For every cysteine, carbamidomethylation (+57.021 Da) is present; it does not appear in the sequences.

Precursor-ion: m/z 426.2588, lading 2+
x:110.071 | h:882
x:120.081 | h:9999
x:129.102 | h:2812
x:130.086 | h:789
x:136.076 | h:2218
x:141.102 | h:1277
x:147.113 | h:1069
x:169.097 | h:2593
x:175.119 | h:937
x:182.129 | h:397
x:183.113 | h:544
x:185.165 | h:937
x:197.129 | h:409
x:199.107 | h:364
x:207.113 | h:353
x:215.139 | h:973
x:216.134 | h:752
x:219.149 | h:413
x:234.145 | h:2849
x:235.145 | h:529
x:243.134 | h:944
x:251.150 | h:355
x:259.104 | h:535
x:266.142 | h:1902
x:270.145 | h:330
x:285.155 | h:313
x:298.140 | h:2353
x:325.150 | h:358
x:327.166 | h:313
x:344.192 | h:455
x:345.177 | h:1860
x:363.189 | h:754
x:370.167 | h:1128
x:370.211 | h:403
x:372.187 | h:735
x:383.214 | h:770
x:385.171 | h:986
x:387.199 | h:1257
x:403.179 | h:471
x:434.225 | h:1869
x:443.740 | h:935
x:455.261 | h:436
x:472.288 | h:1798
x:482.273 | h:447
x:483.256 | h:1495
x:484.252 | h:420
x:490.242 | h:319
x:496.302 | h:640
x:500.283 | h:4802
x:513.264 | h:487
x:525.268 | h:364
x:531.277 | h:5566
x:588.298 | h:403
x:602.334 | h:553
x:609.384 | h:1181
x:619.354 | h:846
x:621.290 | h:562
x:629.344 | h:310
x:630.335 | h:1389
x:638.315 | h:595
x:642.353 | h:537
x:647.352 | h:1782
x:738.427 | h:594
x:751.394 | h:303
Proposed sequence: LELLHAR - 90%
Theoretical neutral mass: 850.5025 Da | Mass error: +0.7 ppm | Share of listed intensity explained: 9% | Neutral mass: 850.503 Da
Peak labels:
* 175.119 = y1
* 383.214 = y3
* 496.302 = y4
* 609.384 = y5
* 738.427 = y6
* 243.134 = b2
* 215.139 = a2
* 110.071 = imm(H)

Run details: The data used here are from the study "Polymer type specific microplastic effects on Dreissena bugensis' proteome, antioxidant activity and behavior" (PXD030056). This one is from Dreissena rostriformis bugensis. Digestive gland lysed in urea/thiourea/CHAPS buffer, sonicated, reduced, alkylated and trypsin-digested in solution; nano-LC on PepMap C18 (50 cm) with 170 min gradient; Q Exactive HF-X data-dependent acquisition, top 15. Experimental condition: material: digestive gland. Protease used: trypsin. Instrument: Q Exactive HF-X.